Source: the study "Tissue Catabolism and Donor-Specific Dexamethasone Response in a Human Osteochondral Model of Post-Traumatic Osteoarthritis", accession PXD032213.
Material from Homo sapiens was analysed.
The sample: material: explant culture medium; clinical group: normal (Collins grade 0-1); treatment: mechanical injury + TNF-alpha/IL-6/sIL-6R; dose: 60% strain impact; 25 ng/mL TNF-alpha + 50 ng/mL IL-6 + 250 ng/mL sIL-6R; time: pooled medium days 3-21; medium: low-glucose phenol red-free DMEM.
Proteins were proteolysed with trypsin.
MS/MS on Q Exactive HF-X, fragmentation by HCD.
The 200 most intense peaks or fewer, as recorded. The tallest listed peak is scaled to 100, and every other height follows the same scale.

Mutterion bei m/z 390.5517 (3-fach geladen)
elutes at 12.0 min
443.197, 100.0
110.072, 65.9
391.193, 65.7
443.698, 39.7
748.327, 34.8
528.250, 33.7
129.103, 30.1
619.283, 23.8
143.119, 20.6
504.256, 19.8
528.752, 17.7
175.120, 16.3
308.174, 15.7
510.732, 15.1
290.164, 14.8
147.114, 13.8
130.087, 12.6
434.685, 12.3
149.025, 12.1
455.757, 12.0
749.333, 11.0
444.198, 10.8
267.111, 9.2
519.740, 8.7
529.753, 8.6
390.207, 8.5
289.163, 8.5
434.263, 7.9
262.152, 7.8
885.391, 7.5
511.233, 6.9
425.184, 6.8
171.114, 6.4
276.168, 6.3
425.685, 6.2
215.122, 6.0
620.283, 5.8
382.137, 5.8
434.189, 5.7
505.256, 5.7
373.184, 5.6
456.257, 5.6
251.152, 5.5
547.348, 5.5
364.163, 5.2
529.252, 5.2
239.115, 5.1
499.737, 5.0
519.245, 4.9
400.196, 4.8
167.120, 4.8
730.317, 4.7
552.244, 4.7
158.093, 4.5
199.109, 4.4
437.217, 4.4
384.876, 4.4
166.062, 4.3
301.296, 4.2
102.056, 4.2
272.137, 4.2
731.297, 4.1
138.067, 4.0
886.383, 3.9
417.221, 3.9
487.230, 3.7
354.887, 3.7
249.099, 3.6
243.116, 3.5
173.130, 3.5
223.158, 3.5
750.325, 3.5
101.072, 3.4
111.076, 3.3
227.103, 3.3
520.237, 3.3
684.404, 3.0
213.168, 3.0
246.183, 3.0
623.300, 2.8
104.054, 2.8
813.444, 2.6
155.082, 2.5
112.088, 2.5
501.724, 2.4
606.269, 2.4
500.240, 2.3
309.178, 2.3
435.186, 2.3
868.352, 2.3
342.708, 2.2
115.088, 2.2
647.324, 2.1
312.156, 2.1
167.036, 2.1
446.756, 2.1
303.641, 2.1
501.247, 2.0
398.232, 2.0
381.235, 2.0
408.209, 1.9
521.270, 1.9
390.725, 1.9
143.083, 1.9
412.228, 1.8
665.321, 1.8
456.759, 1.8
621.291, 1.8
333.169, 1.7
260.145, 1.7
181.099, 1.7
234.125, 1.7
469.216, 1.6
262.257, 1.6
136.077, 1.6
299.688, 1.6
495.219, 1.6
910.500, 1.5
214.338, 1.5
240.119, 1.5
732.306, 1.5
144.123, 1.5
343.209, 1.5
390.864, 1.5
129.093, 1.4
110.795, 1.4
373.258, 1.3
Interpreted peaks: 147.11 (y1), 246.18 (y2), 434.26 (y4), 547.35 (y5), 684.40 (y6), 342.71 (y6++), 813.44 (y7), 910.50 (y8), 455.76 (y8++), 521.27 (y9++), 260.15 (b2), 623.30 (b5), 312.16 (b5++), 129.10 (y1-H2O), 130.09 (y1-NH3), 446.76 (y8-H2O++), 243.12 (b2-NH3), 469.22 (b4-NH3), 606.27 (b5-NH3), 303.64 (b5-NH3++), 384.88 (parent-NH3+++), 364.16 (int(PEH)), 102.06 (imm E), 104.05 (imm M), 110.07 (imm H), 111.08 (imm H iso1), 343.21 (y6++ iso1), 456.26 (y8++ iso1), 456.76 (y8++ iso2)
Top hit: KMPEHISTVK
Certainty: 0.98
Runners-up: n/a
Modifications: none
Molecular formula: C51H88N14O15S
Monoisotopic mass: 1168.6274 Da
Matched intensity: 21%
Bonds covered: 8 of 9
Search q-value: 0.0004
Species: Homo sapiens
Cleavage: one end was not made by the enzyme
Residues the ladder does not order: S7-T8